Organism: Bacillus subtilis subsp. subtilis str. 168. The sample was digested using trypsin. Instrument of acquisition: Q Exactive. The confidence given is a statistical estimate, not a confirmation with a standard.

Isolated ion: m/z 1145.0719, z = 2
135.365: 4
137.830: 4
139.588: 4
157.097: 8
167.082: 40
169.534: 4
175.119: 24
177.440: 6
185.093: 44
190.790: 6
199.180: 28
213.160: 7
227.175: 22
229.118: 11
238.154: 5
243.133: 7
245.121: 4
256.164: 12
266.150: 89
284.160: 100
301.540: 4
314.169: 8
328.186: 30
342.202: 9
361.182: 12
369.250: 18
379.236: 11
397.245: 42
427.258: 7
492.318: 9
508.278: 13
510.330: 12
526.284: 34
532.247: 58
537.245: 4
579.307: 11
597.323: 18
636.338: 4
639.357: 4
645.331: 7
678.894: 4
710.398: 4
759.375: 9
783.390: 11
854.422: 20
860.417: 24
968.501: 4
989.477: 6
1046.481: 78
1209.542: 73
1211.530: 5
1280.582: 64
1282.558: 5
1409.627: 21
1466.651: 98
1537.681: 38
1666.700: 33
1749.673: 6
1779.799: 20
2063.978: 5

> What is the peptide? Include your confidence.
LIPSVLEAGEAYGETNIGNGER (almost certain)

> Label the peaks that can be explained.
| m/z | ion |
|---|---|
| 175.119 | y1 |
| 361.182 | y3 |
| 532.247 | y5 |
| 645.331 | y6 |
| 759.375 | y7 |
| 860.417 | y8 |
| 989.477 | y9 |
| 1046.481 | y10 |
| 1209.542 | y11 |
| 1280.582 | y12 |
| 1409.627 | y13 |
| 1466.651 | y14 |
| 1537.681 | y15 |
| 1666.700 | y16 |
| 1779.799 | y17 |
| 227.175 | b2 |
| 510.330 | b5 |
| 492.318 | b5-H2O |
| 199.180 | a2 |
| 157.097 | int(PS-CO) |
| 167.082 | int(PS-H2O) |
| 185.093 | int(PS) |
| 213.160 | int(VL) |
| 243.133 | int(LE) |
| 266.150 | int(PSV-H2O) |
| 284.160 | int(PSV) |
| 314.169 | int(LEA) |
| 342.202 | int(VLE) |
| 397.245 | int(IPSV) |
| 526.284 | int(PSVLE) |
| 597.323 | int(PSVLEA) |

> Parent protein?
Arginine--tRNA ligase (argS, P46906), residues 103 to 124.